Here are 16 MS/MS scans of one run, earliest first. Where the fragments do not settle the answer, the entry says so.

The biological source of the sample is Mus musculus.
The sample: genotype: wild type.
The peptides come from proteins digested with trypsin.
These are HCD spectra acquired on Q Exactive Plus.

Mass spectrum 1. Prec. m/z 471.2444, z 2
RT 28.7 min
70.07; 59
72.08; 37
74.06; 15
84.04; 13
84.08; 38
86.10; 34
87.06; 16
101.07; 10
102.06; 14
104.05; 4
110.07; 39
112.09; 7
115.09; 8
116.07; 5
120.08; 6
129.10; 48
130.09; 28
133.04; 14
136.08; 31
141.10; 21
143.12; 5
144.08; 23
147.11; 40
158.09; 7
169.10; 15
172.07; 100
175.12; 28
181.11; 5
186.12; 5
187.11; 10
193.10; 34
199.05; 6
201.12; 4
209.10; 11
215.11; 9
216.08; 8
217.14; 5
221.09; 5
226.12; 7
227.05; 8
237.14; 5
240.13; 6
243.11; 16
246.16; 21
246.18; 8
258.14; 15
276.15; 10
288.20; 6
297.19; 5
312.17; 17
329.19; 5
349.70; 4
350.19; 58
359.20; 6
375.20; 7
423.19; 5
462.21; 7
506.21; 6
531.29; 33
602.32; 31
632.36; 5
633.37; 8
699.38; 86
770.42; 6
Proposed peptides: {"[+57.0215]-GGAPAGVEAR": 0.70}
Interpreted peaks: b2 172.07, y7 699.38, P immonium 70.07, y7 2+ 350.19, V immonium 72.08, y5 531.29, y6 602.32, y1 175.12, a2 144.08, y2 246.16, internal-AP-CO 141.10, b3 243.11, a1 87.06, internal-AP 169.10, E immonium 102.06, E-H2O immonium 84.04, a3 215.11, y3 375.20, internal-GAP 226.12, y1-NH3 158.09, R-NH3 immonium 112.09, y8 770.42, internal-APA 240.13

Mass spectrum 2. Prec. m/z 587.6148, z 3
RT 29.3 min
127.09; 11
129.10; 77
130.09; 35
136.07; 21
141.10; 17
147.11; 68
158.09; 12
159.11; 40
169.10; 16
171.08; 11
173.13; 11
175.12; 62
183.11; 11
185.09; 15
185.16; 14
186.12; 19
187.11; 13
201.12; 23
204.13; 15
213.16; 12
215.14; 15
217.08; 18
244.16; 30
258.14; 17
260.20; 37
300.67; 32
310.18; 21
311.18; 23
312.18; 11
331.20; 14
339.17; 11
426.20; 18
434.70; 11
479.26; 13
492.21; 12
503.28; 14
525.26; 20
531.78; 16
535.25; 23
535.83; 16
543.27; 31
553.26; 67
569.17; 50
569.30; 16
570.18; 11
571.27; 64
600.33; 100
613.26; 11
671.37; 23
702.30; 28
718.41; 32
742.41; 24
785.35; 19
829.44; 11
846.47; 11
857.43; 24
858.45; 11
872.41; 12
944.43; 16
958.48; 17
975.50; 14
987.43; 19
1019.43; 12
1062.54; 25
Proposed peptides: {"[+57.0215]-KEGDGSATTDAAPATSPK": 0.35, "K[+57.0215]EGDGSATTDAAPATSPK": 0.30}
The fragments leave the site open.
Interpreted peaks for the first candidate: y6 600.33, y1-H2O 129.10, y1 147.11, y1-NH3 130.09, y6 2+ 300.67, y2 244.16, b7 702.30, y8 742.41, y9 857.43, y7 671.37, b1 186.12, b8-H2O 785.35, y10 958.48, y5 503.28, y3 331.20, b10 1019.43, b6-H2O 613.26

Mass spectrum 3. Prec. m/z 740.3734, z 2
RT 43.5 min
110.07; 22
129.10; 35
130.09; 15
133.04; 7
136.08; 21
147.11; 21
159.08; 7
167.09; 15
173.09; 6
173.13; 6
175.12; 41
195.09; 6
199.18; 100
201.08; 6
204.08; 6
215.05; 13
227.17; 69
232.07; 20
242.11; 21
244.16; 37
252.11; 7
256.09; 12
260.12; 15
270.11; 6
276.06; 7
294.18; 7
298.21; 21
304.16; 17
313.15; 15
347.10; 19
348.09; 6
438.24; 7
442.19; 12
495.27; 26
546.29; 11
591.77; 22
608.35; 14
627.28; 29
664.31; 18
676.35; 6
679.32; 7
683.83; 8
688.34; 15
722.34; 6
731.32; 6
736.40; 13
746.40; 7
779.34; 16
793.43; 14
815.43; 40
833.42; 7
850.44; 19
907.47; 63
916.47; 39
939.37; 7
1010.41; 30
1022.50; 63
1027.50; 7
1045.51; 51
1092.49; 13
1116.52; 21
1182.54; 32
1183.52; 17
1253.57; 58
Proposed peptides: {"IIAC[+57.0215]DGGGGALGH[+57.0215]PK": 0.90}
Theoretical neutral mass: 1478.7300 Da
Interpreted peaks: a2 199.18, b2 227.17, y10 907.47, y11 1022.50, y13 1253.57, y2 244.16, y1-H2O 129.10, y12 1182.54, y13 2+ 627.28, y4 495.27, y12 2+ 591.77, H immonium 110.07, b3 298.21, y1 147.11, internal-AC[+57.0215] 232.07, y9 850.44, internal-AC[+57.0215]D 347.10, y1-NH3 130.09, y8 793.43, y5 608.35, y7 736.40, y14 2+ 683.83, internal-C[+57.0215]D 276.06, C(cam) immonium 133.04, y3 438.24, internal-GH[+57.0215] 252.11, y9-NH3 833.42, internal-AC[+57.0215]-CO 204.08

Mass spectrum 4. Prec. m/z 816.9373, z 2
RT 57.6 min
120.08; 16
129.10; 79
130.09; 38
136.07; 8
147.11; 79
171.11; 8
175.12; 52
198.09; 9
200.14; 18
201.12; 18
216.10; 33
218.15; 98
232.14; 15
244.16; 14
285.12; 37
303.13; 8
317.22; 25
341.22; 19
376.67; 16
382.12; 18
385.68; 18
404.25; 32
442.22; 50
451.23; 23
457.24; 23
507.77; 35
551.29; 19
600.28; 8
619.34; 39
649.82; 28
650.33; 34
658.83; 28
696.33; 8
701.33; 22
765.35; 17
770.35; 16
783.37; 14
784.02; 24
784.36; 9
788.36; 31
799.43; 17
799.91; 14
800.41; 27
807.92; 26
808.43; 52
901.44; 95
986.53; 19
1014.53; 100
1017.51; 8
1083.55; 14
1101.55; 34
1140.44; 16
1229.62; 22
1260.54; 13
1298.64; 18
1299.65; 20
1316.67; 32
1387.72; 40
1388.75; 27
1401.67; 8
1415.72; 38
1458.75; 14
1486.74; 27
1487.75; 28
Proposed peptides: no confident match

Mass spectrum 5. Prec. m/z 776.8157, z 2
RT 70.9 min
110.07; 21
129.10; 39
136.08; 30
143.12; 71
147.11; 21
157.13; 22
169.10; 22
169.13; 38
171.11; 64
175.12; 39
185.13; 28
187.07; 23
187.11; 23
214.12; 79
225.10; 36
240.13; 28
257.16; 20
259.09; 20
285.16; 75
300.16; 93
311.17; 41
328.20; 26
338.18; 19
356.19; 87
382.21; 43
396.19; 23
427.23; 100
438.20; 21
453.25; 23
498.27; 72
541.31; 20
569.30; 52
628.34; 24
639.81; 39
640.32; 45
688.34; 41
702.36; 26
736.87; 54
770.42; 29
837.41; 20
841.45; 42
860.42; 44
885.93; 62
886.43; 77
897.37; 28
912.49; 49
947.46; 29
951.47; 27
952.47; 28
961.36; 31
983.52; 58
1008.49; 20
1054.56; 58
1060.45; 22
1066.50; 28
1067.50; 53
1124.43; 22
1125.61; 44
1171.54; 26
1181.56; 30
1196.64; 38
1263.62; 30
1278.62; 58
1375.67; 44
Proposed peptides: {"AVEEYSC[+57.0215]EFGSM[+15.9949]K": 0.85}
Theoretical neutral mass: 1551.6221 Da | Peptide ends: one end was not made by the enzyme
Interpreted peaks: b3 300.16, a2 143.12, b2 171.11, y1-H2O 129.10, y8 961.36, Y immonium 136.08, y8-CH4SO 897.37, y9 1124.43, y4 438.20, y1 147.11

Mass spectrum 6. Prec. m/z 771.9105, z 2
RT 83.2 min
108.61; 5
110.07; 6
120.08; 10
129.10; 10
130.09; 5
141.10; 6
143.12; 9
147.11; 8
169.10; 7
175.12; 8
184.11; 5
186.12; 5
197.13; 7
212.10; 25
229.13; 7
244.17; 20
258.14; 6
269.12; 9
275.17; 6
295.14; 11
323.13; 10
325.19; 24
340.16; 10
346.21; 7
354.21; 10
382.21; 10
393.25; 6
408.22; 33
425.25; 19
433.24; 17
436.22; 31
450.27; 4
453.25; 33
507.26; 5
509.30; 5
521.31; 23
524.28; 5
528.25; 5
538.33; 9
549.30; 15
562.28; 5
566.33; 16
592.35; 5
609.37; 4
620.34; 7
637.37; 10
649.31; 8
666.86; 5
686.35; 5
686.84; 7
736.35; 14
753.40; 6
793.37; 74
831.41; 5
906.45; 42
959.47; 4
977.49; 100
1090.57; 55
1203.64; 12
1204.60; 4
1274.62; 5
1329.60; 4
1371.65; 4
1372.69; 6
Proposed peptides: {"AGPNLIAIGSSESAQK": 0.99}
Theoretical neutral mass: 1541.8049 Da | Peptide ends: one end was not made by the enzyme
Interpreted peaks: y10 977.49, y8 793.37, y11 1090.57, y9 906.45, b5 453.25, b5-NH3 436.22, internal-PN 212.10, internal-PNL 325.19, a5 425.25, y4 433.24, b6 566.33, b6-NH3 549.30, y7 736.35, b7 637.37, b4 340.16, y1-H2O 129.10, b4-NH3 323.13, internal-GPNL 382.21, a6 538.33, internal-GPN 269.12, y1 147.11, y6 649.31, y3 346.21, b7-NH3 620.34, y2-NH3 258.14, y2 275.17, y1-NH3 130.09, internal-PN-CO 184.11, internal-PNLIA 509.30, y5 562.28, y10-H2O 959.47

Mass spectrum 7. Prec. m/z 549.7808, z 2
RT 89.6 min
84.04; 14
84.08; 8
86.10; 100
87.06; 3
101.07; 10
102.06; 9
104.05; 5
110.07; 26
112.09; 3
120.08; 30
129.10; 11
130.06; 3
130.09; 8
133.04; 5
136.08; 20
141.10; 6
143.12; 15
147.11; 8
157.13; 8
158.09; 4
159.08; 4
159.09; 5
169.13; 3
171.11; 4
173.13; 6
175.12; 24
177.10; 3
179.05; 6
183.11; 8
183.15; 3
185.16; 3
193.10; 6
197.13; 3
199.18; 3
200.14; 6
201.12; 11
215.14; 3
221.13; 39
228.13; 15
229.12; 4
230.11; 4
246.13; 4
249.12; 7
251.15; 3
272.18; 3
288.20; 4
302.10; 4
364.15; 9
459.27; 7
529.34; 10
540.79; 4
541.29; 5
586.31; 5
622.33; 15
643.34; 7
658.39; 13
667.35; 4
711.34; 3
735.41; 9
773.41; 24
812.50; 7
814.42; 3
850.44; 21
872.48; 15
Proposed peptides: {"TFDLYANVR": 0.99}
Theoretical neutral mass: 1097.5506 Da
Interpreted peaks: L/I immonium 86.10, a2 221.13, F immonium 120.08, y1 175.12, y7 850.44, Y immonium 136.08, y5 622.33, internal-DL-CO 201.12, y6 735.41, b3 364.15, y4 459.27, b2 249.12, internal-DL 229.12, y1-NH3 158.09, b6 711.34, R-NH3 immonium 112.09, N immonium 87.06

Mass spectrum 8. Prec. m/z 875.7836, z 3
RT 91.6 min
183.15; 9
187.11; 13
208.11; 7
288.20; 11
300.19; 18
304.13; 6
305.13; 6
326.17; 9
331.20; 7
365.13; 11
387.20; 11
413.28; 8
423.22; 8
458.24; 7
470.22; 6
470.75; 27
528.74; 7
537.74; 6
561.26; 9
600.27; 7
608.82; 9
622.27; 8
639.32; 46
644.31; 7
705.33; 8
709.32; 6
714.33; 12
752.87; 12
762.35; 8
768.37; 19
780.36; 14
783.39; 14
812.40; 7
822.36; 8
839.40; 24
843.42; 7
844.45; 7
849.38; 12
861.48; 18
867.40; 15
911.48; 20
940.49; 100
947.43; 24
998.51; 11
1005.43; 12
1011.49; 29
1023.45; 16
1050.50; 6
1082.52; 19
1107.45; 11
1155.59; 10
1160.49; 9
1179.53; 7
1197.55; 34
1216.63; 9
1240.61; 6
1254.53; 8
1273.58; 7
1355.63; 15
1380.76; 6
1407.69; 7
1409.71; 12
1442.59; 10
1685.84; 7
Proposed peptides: {"SVLLLHAC[+57.0215]AHNPTGVDPRPEQWK": 0.90}
Theoretical neutral mass: 2624.3282 Da | Peptide ends: one end was not made by the enzyme
Interpreted peaks: y7 940.49, y7 2+ 470.75, b3 300.19, b2 187.11, y12 1409.71, b11 1216.63, b11 2+ 608.82, b4 413.28, b16 2+ 843.42, b16 1685.84, internal-PTGVD 470.22, y18 2+ 1050.50

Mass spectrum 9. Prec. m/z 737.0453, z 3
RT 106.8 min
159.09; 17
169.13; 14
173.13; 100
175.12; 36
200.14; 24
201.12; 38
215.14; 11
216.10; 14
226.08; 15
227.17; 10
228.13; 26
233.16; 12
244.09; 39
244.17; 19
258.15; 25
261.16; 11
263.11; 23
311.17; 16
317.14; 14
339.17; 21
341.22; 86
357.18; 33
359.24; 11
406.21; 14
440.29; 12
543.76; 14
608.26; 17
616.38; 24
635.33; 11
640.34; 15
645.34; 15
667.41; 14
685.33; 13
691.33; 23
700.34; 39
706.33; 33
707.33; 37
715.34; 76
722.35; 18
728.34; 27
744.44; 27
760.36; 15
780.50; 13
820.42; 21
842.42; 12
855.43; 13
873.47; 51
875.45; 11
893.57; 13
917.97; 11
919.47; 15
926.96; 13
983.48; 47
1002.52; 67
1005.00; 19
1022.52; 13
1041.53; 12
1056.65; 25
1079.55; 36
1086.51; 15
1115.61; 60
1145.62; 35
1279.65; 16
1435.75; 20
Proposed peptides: {"SLGVSTTFHSLPNLN[+0.9840]HELNK": 0.45, "SLGVSTTFHSLPN[+0.9840]LNHELNK": 0.35}
The fragments leave the site open.
Interpreted peaks for the first candidate: a2 173.13, b2 201.12, y9 1079.55, b3 258.15, y18 2+ 1005.00, y11 1279.65, y5 640.34, y16 2+ 926.96, y2 261.16

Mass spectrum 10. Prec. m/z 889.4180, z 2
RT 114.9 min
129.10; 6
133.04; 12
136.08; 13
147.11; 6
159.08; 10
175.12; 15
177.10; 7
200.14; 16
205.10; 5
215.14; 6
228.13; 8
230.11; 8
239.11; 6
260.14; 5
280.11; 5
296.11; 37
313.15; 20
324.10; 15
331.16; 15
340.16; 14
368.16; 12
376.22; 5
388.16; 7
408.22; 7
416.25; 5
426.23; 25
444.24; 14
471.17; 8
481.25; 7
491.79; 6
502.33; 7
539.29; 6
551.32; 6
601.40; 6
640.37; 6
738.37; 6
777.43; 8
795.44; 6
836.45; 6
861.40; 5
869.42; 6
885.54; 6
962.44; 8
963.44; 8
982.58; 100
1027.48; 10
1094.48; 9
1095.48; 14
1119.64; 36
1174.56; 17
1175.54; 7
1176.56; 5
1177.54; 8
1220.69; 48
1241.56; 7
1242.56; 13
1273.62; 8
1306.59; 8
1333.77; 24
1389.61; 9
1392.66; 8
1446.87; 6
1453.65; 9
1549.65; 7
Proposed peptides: {"GASSAMVFSAMGAAYGTAK": 0.90}
Theoretical neutral mass: 1776.8175 Da | Peptide ends: one end was not made by the enzyme
Interpreted peaks: y12 1174.56, y2-H2O 200.14, Y immonium 136.08, y11 1027.48, y13 1273.62, y1-H2O 129.10, y8 738.37, y9 869.42, y5 539.29, y1 147.11, y4 376.22

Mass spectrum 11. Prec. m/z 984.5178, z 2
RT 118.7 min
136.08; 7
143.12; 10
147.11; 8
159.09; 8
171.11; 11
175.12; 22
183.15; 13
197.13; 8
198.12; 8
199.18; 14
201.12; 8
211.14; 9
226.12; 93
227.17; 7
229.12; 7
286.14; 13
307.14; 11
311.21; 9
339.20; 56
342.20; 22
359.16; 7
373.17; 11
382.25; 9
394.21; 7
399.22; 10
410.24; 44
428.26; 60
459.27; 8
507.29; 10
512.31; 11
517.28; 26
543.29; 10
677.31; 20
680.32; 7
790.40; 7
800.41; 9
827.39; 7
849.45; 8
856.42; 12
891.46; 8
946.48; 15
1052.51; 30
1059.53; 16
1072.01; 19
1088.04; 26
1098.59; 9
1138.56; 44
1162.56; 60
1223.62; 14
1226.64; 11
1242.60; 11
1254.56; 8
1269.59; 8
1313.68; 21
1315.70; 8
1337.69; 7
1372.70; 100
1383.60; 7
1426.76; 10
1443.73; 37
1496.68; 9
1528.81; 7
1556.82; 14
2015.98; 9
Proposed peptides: {"SVPQIAPLPSSTLC[+57.0215]PIC[+57.0215]K": 0.99}
Theoretical neutral mass: 1967.0220 Da | Peptide ends: one end was not made by the enzyme
Interpreted peaks: y12 1372.70, y10 1162.56, internal-PQI 339.20, internal-PQIA 410.24, y13 1443.73, y4 517.28, y5 677.31, y14 1556.82, internal-PSST 373.17, y2 307.14, b5-H2O 507.29, y1 147.11, y16 2+ 891.46, b4-H2O 394.21, y6 790.40

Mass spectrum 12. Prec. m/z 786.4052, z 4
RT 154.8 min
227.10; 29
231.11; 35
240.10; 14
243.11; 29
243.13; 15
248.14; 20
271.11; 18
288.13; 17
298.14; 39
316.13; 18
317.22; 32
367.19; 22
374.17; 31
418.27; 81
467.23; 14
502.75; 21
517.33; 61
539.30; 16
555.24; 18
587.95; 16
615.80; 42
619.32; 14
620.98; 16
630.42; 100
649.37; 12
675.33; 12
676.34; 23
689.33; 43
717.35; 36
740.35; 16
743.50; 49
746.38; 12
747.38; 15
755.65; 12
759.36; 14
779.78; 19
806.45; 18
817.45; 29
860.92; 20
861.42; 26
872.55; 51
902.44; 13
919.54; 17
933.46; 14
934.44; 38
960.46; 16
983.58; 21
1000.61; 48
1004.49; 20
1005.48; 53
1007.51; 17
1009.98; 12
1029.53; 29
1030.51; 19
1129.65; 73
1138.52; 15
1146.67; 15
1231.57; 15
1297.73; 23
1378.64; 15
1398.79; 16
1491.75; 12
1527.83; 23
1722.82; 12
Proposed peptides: {"LLDVLC[+57.0215]EMTSNTELLGYLQVFPGLMER with an M+1 precursor": 0.25, "PQPVPSFSSRTTGPPDPPRAARPSSAAPASR": 0.05}
The fragments do not clearly separate these candidates.
Interpreted peaks for the first candidate: no ion series assigned

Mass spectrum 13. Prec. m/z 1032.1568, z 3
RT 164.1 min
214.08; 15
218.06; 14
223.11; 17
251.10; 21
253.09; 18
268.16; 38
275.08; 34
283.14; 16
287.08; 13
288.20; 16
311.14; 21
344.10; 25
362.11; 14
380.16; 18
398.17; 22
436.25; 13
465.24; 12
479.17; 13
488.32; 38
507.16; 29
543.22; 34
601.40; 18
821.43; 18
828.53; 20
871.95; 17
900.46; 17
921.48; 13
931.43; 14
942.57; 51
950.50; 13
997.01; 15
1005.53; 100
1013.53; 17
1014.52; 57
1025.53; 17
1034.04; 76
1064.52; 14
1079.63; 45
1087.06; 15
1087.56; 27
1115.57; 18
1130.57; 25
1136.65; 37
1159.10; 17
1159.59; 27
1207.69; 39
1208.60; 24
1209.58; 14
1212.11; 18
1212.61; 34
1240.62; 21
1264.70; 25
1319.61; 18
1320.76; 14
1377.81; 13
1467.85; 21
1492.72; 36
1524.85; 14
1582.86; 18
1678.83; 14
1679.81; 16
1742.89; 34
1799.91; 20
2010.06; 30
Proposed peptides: no reliable match

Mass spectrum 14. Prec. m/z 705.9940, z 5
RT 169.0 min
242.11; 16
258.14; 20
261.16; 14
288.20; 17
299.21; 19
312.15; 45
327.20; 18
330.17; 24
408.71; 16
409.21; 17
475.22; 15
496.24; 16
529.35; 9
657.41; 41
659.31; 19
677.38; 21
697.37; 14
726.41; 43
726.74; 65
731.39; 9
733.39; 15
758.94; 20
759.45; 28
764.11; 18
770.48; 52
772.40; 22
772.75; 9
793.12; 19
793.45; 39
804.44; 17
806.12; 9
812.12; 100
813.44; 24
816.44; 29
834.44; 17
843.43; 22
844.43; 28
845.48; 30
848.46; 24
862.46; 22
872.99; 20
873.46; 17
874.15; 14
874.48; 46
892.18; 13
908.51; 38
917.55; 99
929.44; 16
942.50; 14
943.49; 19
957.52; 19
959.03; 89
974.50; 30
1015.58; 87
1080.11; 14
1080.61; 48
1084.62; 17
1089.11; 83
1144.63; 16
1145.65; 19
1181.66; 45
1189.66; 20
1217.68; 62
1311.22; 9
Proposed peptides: {"LGGVTASFTASVGSLFLTAIDRYISIHRPLAYK with an M+1 precursor": 0.90}
Theoretical neutral mass: 3523.9191 Da
Interpreted peaks: y21 3+ 812.12, y16 2+ 959.03, y17 2+ 1015.58, y18 2+ 1089.11, y18 3+ isotope 726.74, y21 2+ 1217.68, y18-NH3 2+ 1080.61, y23 3+ isotope 874.48, y18 3+ 726.41, y20 3+ isotope 793.45, y15 2+ 908.51, b11-H2O 974.50, b9-H2O 816.44, y17 3+ 677.38, y12 2+ 758.94, internal-GVT 258.14, y14 2+ 872.99, a4 299.21, y19 2+ 1145.65, y20 3+ 793.12, y19 3+ 764.11, b4 327.20, b9 834.44, y9 1084.62, b8 733.39, internal-LF 261.16, y18-H2O 2+ 1080.11, y23 3+ 874.15

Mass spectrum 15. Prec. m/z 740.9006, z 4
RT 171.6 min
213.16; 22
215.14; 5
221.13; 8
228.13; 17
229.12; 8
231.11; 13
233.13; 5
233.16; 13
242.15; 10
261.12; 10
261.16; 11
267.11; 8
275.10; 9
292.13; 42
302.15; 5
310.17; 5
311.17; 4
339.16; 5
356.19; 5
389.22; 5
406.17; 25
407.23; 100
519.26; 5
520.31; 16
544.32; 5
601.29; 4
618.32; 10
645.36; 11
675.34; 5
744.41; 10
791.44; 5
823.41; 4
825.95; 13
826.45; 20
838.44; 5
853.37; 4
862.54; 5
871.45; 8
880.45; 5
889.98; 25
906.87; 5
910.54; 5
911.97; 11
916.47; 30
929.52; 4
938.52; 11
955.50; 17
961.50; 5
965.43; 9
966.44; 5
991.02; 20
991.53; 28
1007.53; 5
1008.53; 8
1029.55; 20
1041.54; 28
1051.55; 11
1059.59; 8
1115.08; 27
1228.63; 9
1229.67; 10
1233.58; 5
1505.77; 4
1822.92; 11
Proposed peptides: {"LVYQNIFTAMQAMIRAMDTLKIPYK with an M+1 precursor": 0.99}
Theoretical neutral mass: 2958.5533 Da
Interpreted peaks: y3 407.23, internal-YQ 292.13, y23 3+ 916.47, y17 2+ isotope 991.53, y18 2+ 1041.54, y19 2+ 1115.08, y15 2+ 889.98, internal-YQN 406.17, b2 213.16, y14 2+ isotope 826.45, y17 2+ 991.02, y16 2+ 955.50, internal-NI 228.13, y4 520.31, y14 2+ 825.95, internal-IF-CO 233.16, internal-IF 261.16, b5 618.32, internal-PY 261.12, y21 2+ 1228.63, internal-PY-CO 233.13, internal-TL 215.14, y7 862.54, y2 310.17, internal-YQNI 519.26, y3-H2O 389.22, b8-H2O 961.50, internal-QNI 356.19, b5-NH3 601.29

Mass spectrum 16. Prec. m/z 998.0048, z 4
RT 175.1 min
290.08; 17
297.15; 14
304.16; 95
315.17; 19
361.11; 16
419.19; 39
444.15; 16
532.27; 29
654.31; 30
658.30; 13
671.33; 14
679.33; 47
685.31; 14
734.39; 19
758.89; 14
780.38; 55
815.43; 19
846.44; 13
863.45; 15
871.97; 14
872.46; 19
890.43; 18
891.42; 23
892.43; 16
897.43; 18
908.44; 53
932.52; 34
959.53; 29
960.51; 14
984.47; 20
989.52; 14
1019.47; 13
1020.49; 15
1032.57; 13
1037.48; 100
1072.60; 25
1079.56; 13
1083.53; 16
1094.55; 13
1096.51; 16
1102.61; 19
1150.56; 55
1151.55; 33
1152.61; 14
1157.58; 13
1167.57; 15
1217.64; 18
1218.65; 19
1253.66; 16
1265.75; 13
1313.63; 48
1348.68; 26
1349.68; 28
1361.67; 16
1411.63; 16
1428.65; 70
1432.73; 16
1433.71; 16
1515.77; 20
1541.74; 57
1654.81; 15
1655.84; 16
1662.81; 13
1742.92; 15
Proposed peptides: {"LNSAGEVPVLVHGENIIC[+57.0215]EATQIIDYLEQTFLDER with an M+3 precursor": 0.95}
Theoretical neutral mass: 3984.9779 Da
Interpreted peaks: y8 1037.48, y2 304.16, y11 1428.65, y12 1541.74, y9 1150.56, y6 780.38, y7 908.44, y10 1313.63, y5 679.33, y3 419.19, b7-NH3 654.31, y4 532.27, y7-NH3 891.42, b17 2+ isotope 872.46, b16 2+ 815.43, b3 315.17, y7-H2O 890.43, internal-C[+57.0215]E 290.08, y11-NH3 1411.63, internal-C[+57.0215]EA 361.11, y13 1654.81, b17-NH3 2+ 863.45, y8-H2O isotope 1020.49, b17 1742.92, b7 671.33, b3-H2O 297.15, b15 2+ 758.89, b17 2+ 871.97, y8-H2O 1019.47, b22-H2O 2+ 1157.58